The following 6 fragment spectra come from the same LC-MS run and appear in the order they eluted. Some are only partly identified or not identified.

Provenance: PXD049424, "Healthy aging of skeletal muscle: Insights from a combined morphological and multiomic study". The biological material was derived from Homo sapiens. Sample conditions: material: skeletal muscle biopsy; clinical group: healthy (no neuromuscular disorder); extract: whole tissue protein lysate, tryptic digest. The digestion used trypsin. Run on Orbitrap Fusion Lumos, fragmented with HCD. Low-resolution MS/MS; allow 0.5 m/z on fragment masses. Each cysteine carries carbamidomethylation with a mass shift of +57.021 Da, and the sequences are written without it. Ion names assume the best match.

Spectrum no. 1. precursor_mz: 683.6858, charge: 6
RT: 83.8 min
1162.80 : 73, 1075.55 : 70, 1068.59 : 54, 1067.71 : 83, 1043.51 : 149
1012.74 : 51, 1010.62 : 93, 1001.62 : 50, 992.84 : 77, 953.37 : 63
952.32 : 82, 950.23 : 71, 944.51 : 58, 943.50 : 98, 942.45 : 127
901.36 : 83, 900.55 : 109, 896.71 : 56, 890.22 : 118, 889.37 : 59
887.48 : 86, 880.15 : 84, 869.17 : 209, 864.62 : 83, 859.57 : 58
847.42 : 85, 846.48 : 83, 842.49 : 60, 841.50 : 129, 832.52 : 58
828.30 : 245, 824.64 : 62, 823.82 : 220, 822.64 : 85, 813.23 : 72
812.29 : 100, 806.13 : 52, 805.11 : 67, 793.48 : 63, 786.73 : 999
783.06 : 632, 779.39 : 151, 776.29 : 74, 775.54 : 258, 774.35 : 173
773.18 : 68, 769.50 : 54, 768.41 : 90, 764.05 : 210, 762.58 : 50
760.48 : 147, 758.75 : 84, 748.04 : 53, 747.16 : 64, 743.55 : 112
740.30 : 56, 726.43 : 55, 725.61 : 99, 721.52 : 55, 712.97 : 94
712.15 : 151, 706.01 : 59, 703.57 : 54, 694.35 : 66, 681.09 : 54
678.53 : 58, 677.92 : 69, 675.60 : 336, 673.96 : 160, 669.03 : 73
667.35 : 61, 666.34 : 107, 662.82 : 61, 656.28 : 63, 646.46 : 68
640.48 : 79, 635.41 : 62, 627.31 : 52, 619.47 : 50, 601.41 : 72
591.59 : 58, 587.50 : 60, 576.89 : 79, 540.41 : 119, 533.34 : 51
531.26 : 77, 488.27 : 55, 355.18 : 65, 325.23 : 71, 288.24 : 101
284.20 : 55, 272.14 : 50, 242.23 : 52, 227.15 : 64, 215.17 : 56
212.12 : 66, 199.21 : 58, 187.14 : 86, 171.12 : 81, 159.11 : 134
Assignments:
ion	m/z
y2	288.24
y4	531.26
y5	694.35
y6	841.50
y7	942.45
y8++	540.41
y12++	822.64
y16++	1067.71
y16+++	712.15
y17+++	774.35
y18+++	812.29
b2	171.12
b3	284.20
b8	900.55
b13++	725.61
a7	775.54
imm(W)	159.11
y6 isotope	842.49
y7 isotope	943.50
Candidate peptides:
* GILTLK(+14.02)YPIEHGIITNWDDMEKIWHHTFYNELR - 70%
* GILTLKYPIE(+14.02)HGIITNWDDMEKIWHHTFYNELR - 10%
* none of these - 20%

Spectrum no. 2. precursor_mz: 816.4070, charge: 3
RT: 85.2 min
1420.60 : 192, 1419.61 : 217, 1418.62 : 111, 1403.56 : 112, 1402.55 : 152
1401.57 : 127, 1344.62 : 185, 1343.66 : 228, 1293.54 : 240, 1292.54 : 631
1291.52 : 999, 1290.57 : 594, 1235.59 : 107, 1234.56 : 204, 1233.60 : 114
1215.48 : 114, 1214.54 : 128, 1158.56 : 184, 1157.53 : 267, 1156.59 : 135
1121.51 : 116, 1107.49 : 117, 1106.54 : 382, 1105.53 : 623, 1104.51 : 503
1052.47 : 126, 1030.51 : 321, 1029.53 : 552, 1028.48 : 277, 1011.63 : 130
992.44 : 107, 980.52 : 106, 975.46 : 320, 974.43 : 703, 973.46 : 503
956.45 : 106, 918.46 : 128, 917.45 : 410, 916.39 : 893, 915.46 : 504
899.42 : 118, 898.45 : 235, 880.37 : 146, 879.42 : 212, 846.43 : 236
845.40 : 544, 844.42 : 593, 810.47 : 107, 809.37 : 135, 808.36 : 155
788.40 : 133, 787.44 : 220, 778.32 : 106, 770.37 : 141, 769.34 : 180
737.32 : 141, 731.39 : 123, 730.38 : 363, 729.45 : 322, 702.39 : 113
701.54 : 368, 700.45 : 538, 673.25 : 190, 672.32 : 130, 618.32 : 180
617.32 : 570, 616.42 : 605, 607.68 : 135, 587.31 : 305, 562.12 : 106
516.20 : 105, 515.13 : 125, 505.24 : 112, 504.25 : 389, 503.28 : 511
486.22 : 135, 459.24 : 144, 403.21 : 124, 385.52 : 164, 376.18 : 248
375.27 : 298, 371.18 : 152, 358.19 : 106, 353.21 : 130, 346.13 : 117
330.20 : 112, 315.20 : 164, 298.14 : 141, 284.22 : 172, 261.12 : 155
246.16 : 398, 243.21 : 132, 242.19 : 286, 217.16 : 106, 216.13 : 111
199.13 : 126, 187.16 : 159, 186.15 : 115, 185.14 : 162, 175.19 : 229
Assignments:
ion	m/z
y1	175.19
y2	246.16
y3	375.27
y4	503.28
y5	616.42
y6	729.45
y7	844.42
y8	973.46
y9	1104.51
y10	1233.60
y11	1290.57
y12	1418.62
b2	242.19
b3	371.18
b5	587.31
b6	700.45
b7	787.44
b9	1029.53
b10	1157.53
b11	1214.54
b12	1343.66
b12++	672.32
y3-NH3	358.19
y4-NH3	486.22
y8-NH3	956.45
b3-H2O	353.21
b8-H2O	898.45
b16++ or b8	916.39
b7 isotope	788.40
b9 isotope	1030.51
b10 isotope	1158.56
b11 isotope	1215.48
b12 isotope	1344.62
Candidate peptides:
* KLETDISQ(+0.98)IQGEMEDIIQEAR - 75%
* KLETDISQIQ(+0.98)GEMEDIIQEAR - 20%
Protein: Myosin-1 (MYH1, P12882); Residues: 1733-1753; Species: Homo sapiens

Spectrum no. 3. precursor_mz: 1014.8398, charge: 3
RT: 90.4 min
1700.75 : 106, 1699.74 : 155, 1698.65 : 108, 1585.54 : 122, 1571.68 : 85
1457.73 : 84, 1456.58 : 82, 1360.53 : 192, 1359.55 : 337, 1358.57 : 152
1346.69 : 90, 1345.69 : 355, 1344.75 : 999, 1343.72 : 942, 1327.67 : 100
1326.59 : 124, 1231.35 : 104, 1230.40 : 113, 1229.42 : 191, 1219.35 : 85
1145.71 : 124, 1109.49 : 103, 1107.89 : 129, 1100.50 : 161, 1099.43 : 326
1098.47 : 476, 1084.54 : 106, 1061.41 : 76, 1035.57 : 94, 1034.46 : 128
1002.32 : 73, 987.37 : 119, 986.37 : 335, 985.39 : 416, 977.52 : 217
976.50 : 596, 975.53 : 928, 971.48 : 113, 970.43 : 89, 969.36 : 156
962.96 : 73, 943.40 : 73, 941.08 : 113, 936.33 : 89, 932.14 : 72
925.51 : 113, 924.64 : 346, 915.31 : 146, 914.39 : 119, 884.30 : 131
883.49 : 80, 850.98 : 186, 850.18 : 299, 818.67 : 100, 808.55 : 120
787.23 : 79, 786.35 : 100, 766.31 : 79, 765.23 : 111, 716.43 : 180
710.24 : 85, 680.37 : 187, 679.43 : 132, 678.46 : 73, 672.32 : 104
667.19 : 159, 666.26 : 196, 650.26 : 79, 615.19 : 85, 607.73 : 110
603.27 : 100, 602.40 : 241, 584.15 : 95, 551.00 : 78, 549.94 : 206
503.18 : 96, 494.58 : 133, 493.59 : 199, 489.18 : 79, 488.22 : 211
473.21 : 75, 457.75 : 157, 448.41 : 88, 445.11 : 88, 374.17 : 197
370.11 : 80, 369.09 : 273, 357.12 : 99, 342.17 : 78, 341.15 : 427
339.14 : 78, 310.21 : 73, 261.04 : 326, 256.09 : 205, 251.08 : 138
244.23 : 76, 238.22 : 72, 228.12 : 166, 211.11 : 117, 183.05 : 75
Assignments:
ion	m/z
y2	261.04
y3	374.17
y4	503.18
y5	666.26
y6	765.23
y8	975.53
y8++	488.22
y10	1145.71
y12	1343.72
y12++	672.32
y14	1571.68
b2	251.08
b5	584.15
b8	914.39
b8++	457.75
b9	985.39
b10	1098.47
b10++	549.94
b11	1229.42
b11++	615.19
b12	1358.57
b15	1699.74
b19++	1034.46
y2-NH3	244.23
y3-NH3	357.12
b7 or y14++	786.35
y8 isotope	976.50
b10 isotope	1099.43
b11 isotope	1230.40
b15 isotope	1700.75
Candidate peptides:
* HLEGM(+15.99)SDQAIMELN(+0.98)LPTGIPIVYELNK - 65%
* HLEGM(+15.99)SDQAIMELNLPTGIPIVYELNK via the M+1 peak - 5%
* none of these - 30%

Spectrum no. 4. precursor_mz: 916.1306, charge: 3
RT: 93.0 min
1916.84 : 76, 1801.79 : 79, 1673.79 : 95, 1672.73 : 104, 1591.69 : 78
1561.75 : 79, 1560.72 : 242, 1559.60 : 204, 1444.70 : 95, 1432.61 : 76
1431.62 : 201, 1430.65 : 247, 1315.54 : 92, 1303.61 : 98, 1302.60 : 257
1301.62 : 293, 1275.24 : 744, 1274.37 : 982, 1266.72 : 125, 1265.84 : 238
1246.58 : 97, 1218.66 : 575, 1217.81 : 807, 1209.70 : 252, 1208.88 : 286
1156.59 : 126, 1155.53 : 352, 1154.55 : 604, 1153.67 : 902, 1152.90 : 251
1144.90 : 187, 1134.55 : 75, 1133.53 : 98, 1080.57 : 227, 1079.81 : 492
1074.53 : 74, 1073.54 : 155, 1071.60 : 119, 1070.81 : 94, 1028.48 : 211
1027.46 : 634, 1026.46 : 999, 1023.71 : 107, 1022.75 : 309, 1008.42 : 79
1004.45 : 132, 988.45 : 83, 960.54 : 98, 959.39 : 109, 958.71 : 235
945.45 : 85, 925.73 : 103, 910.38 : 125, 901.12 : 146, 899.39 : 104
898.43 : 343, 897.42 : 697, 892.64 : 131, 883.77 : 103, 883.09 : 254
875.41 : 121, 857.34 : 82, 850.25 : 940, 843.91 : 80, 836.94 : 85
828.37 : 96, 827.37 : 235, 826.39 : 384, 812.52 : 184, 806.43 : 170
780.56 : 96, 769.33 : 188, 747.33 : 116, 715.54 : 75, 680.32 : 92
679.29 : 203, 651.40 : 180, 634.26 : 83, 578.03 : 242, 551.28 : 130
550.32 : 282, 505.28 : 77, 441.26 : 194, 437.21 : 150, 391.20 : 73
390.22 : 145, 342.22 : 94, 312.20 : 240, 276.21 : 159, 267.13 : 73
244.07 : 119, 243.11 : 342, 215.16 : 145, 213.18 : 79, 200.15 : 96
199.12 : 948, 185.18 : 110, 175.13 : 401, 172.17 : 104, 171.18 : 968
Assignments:
ion	m/z
y1	175.13
y3	437.21
y4	550.32
y5	679.29
y6	826.39
y7	897.42
y8	1026.46
y9	1154.55
y9++	578.03
y10	1301.62
y10++	651.40
y11	1430.65
y12	1559.60
y12++	780.56
y13	1672.73
y13++	836.94
y14++	901.12
y15++	958.71
y16++	1022.75
y17++	1079.81
y18++	1152.90
y18+++	769.33
y19++	1217.81
y20++	1274.37
y21+++	883.09
b2	199.12
b3	312.20
b4	441.26
b8	945.45
b9	1073.54
b12	1444.70
b13	1591.69
y8-H2O	1008.42
a2	171.18
b7-H2O or y19+++	812.52
y4 isotope	551.28
y5 isotope	680.32
y6 isotope	827.37
y7 isotope	898.43
y8 isotope	1027.46
b9 isotope	1074.53
y9 isotope	1155.53
y10 isotope	1302.60
y11 isotope	1431.62
y12 isotope	1560.72
y13 isotope	1673.79
Candidate peptides:
* VVIEFNKDQLEEFKEAFELFDR via the M+1 peak - 90%
Bonds covered: 20 of 21; Protein: Myosin light chain 6B (MYL6B, P14649); Residues: 57-78; Species: Homo sapiens; Order not shown by the fragments: F20-D21

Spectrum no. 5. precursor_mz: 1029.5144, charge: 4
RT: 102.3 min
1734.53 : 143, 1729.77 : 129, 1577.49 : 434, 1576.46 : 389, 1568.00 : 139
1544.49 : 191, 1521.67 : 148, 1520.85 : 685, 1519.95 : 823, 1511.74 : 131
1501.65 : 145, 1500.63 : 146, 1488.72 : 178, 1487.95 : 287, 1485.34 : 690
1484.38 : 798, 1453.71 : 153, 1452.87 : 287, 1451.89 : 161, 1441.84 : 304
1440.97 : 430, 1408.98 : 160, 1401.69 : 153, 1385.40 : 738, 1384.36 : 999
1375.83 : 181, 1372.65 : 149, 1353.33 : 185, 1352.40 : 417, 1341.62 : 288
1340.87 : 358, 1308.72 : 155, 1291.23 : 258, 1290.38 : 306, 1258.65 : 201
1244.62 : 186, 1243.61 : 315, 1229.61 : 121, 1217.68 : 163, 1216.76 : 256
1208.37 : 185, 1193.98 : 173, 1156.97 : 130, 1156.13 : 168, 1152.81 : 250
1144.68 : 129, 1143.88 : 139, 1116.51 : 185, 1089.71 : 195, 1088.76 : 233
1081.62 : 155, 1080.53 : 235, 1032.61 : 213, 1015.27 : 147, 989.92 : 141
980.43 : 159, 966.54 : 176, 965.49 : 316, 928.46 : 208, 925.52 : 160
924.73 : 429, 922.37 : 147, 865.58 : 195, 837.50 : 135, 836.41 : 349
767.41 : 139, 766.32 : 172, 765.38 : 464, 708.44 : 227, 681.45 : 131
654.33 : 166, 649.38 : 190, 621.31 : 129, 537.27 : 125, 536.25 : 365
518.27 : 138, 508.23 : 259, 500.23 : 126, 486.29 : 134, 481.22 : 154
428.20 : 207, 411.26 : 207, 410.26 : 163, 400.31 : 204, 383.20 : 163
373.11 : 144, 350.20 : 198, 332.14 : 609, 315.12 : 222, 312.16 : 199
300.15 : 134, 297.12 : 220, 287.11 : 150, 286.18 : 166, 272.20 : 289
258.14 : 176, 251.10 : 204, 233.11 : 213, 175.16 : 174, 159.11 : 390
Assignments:
ion	m/z
y1	175.16
y2	312.16
y3	411.26
y6	708.44
y7	765.38
y7++	383.20
y8	836.41
y9	965.49
y10	1080.53
y11	1243.61
y12	1372.65
y13	1500.63
y15	1729.77
y15++	865.58
y18++	1088.76
y19++	1152.81
y20++	1216.76
y21++	1290.38
y22++	1340.87
y23++	1384.36
y24++	1440.97
y25++	1484.38
y26++	1519.95
y27++	1576.46
b2	251.10
b3	350.20
b4	536.25
b5	649.38
b2-H2O	233.11
b3-H2O	332.14
b4-H2O	518.27
a4	508.23
a5	621.31
imm(W)	159.11
b4 isotope	537.27
y7 isotope	766.32
y8 isotope	837.50
y9 isotope	966.54
y10 isotope	1081.62
y11 isotope	1244.62
y13 isotope	1501.65
Candidate peptides:
* YSVWIGGSILASLSTFQQM(+15.99)WITKQEYDEAGPSIVHR via the M+1 peak - 85%
* none of these - 15%
Bonds covered: 26 of 35; Protein: Actin, alpha skeletal muscle (ACTA1, P68133); Residues: 339-374; Species: Homo sapiens; Order not shown by the fragments: Y1-S2, G6-I9, M19-I21, T22-K23, P31-I33

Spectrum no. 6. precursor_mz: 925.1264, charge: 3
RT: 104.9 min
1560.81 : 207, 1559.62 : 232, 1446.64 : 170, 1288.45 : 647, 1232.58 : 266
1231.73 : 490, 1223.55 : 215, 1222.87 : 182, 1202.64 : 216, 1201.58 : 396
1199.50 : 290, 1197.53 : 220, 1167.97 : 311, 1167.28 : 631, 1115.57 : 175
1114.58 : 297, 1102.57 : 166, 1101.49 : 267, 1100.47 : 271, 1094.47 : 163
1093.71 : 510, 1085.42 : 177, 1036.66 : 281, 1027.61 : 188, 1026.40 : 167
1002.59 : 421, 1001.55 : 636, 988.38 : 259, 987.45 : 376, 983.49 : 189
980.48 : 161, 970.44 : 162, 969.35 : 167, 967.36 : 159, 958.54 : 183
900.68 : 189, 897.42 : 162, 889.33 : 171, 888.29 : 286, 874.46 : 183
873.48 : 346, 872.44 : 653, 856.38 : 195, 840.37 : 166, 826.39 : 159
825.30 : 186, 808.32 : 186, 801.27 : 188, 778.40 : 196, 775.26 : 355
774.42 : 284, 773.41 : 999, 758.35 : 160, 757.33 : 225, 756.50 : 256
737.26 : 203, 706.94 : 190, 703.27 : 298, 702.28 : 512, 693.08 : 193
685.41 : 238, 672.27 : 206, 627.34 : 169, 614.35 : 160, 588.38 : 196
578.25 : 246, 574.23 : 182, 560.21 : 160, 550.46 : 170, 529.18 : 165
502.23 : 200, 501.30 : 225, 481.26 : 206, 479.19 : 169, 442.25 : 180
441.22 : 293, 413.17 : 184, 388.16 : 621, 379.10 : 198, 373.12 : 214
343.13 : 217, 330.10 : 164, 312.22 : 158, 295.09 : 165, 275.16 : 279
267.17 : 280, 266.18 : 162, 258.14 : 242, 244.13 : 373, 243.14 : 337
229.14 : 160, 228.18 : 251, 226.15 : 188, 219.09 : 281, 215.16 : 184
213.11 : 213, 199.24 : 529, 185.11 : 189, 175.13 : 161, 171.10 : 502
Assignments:
ion	m/z
y1	175.13
y3++	219.09
y7	897.42
y8	1026.40
y12	1559.62
y15++	958.54
y16++	1036.66
y17++	1093.71
y18++	1167.28
y19++	1231.73
y20++	1288.45
b2	199.24
b3	312.22
b4	441.22
b5	588.38
b6	702.28
b11++	672.27
y6-H2O	808.32
b7-H2O	840.37
b10-NH3	1197.53
a2	171.10
b6-NH3 or y16-H2O+++	685.41
b6 isotope	703.27
y12 isotope	1560.81
Candidate peptides:
* VVIEFNK(+27.99)DQLEEFKEAFELFDR - 85%
* none of these - 15%
Bonds covered: 12 of 21; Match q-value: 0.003; Protein: Myosin light chain 6B (MYL6B, P14649); Residues: 57-78; Species: Homo sapiens; Order not shown by the fragments: D8-L10, E12-K14, A16-L19, F20-D21